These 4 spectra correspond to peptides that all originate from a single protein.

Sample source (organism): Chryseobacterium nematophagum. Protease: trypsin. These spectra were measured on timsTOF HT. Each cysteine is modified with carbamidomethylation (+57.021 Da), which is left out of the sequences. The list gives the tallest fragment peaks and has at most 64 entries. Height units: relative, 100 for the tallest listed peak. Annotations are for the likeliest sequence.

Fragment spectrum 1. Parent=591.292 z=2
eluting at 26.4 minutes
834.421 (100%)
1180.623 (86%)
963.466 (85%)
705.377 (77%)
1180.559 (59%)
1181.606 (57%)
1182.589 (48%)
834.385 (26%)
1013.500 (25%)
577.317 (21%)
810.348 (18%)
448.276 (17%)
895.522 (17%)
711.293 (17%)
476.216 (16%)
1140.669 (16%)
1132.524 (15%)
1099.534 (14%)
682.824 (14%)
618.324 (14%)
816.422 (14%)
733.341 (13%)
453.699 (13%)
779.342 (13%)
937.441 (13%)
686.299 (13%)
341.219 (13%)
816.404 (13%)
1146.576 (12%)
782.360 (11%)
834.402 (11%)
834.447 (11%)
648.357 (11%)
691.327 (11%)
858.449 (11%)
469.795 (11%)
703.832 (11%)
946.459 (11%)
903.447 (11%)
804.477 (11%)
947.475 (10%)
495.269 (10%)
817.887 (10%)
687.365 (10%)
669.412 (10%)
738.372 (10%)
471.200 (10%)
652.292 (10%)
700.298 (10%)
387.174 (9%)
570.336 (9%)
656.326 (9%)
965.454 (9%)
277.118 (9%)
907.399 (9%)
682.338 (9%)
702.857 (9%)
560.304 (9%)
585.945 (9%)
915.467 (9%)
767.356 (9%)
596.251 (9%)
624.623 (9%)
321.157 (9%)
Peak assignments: 448.276 is y4 | 577.317 is y5 | 648.357 is y6 | 705.377 is y7 | 834.421 is y8 | 963.466 is y9 | 687.365 is y7-H2O | 816.404 is y8-H2O
Peptide: AFEEGAETLSK (firm)

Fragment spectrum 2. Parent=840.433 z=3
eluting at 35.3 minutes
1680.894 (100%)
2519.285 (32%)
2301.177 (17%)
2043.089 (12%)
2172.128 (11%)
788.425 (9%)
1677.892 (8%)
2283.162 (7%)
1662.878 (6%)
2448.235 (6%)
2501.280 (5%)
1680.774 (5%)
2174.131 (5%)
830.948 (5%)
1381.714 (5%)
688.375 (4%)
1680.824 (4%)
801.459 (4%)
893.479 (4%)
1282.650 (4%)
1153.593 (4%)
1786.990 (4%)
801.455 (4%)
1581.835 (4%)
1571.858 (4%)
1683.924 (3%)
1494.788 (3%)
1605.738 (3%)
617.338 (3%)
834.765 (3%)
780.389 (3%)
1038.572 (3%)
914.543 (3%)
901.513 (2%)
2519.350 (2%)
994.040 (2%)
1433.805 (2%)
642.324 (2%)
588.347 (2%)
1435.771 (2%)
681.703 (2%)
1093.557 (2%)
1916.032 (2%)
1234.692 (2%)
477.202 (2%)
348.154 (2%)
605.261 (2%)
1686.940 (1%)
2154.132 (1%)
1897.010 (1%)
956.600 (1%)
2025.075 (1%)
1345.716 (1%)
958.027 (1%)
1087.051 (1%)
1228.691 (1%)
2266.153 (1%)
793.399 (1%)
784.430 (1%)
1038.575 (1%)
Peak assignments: 617.338 is y5 | 688.375 is y6 | 801.459 is y7 | 914.543 is y8 | 1571.858 is y14 | 958.027 is y17 2+ | 2043.089 is y19 | 2172.128 is y20 | 2301.177 is y21 | 2448.235 is y22 | 348.154 is b3 | 477.202 is b4 | 605.261 is b6 | 1605.738 is b15 | 784.430 is y7-NH3 | 1897.010 is y17-H2O | 2025.075 is y19-H2O | 2154.132 is y20-H2O | 2283.162 is y21-H2O | 834.765 is p-NH3 3+ | 2519.285 is p
Peptide: AFEEGAETLSKEQNAILAGRQEK (firm)

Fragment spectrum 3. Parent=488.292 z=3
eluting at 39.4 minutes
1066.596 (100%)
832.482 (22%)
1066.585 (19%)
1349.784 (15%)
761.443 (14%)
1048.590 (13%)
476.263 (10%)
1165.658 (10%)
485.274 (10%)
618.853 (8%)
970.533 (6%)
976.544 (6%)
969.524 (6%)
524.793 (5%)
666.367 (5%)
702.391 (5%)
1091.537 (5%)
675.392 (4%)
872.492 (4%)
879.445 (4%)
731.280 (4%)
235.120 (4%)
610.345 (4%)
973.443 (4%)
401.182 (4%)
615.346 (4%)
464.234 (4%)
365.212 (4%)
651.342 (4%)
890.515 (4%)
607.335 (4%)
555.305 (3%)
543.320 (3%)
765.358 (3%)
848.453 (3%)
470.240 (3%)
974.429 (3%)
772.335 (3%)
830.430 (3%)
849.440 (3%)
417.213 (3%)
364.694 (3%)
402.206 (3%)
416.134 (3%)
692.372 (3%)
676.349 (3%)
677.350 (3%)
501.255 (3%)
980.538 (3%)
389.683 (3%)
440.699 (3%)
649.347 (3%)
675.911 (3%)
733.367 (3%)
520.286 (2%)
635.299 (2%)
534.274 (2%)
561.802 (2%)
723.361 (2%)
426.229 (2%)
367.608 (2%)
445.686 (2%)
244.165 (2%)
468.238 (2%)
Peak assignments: 761.443 is y7 | 832.482 is y8 | 969.524 is y9 | 485.274 is y9 2+ | 1066.585 is y10 | 1165.658 is y11 | 618.853 is y12 2+ | 1349.784 is y13 | 675.392 is y13 2+ | 476.263 is y9-H2O 2+ | 1048.590 is y10-H2O | 524.793 is y10-H2O 2+ | 610.345 is y12-NH3 2+ | 520.286 is internal PHATL | 970.533 is y9 M+1
Peptide: LLAVPHATLSIEAK (firm)

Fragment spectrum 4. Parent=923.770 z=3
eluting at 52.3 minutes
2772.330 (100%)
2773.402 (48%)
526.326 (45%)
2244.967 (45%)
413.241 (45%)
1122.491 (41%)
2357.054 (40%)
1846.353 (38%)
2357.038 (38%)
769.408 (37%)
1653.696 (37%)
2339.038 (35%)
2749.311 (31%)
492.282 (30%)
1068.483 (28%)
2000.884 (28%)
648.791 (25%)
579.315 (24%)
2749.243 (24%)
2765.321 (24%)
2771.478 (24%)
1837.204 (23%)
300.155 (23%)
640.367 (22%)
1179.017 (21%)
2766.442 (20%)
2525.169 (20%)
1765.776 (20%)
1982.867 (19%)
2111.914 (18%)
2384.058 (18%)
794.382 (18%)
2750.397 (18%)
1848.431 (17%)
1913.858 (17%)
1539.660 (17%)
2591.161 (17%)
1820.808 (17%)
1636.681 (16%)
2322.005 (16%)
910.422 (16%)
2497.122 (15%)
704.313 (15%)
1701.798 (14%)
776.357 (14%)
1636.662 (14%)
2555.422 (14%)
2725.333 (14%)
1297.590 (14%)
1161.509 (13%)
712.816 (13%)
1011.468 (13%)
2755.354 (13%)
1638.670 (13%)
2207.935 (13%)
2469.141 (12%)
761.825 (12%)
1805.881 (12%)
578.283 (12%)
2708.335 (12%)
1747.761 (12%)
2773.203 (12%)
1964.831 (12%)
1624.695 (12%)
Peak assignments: 492.282 is y4 | 579.315 is y5 | 910.422 is y8 | 1011.468 is y9 | 1068.483 is y10 | 648.791 is y12 2+ | 712.816 is y13 2+ | 1539.660 is y14 | 1653.696 is y15 | 1913.858 is y17 | 2000.884 is y18 | 1122.491 is y20 2+ | 2357.054 is y21 | 1179.017 is y21 2+ | 300.155 is b3 | 413.241 is b4 | 526.326 is b5 | 640.367 is b6 | 769.408 is b7 | 1701.798 is b15 | 704.313 is y13-NH3 2+ | 761.825 is y14-NH3 2+ | 1636.681 is y15-NH3 | 1982.867 is y18-H2O | 2111.914 is y19-H2O | 2339.038 is y21-H2O
Peptide: DLALINESFINDQNNGTDDTSPTFK (firm)

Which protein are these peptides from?
TraR/DksA family transcriptional regulator (D1631_04570, A0A3M7TCP6).

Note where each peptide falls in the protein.
DLALINESFINDQNNGTDDTSPTFK (30-54), AFEEGAETLSK (55-65), AFEEGAETLSKEQNAILAGRQEK (55-77), LLAVPHATLSIEAK (109-122).

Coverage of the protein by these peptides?
62 of 126 residues covered (49%).